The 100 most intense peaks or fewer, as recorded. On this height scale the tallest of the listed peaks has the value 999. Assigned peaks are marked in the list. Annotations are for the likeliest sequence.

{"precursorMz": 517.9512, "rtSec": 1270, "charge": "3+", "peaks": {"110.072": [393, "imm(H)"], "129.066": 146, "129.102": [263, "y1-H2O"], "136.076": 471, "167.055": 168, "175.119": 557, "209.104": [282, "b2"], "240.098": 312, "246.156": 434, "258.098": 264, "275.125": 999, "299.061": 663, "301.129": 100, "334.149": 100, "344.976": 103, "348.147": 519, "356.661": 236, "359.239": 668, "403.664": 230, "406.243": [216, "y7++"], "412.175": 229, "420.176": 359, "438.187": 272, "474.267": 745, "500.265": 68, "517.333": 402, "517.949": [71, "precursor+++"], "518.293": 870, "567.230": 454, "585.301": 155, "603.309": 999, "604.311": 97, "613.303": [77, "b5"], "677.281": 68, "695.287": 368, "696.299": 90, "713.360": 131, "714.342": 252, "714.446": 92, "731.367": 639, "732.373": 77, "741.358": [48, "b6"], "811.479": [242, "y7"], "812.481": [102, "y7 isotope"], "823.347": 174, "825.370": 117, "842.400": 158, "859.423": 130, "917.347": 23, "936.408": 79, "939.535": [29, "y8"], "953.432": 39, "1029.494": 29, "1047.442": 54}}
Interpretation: AHFEKQPPSNLRK
Estimated probability: 90%
Modifications: none
Molecular formula: C69H110N22O19
Error: +0.0 ppm
Intensity explained: 12%
Cleavages seen: 3 of 12
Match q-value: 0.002
Observed mass: 1550.832 Da
Residues whose order the peaks leave open: A1-H2, F3-K5, P7-K13
Further peaks fit a co-eluting peptide: HHYEQQQEDLAR/3 at m/z 518.57, with y1 175.119, y2 246.156, b2 275.125, y3 359.239, b3 438.187, y4 474.267, b4 567.230, y5 603.309, b5 695.287, y6 731.367, b6 823.347, y7 859.423

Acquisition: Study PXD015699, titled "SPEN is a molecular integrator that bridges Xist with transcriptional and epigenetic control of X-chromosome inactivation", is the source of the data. Origin (species): Mus musculus. Sample details: material: nuclear extract; extract: GFP-trap immunoprecipitate. Proteins were subjected to digestion with trypsin. Spectra were recorded on Q Exactive HF-X using HCD fragmentation.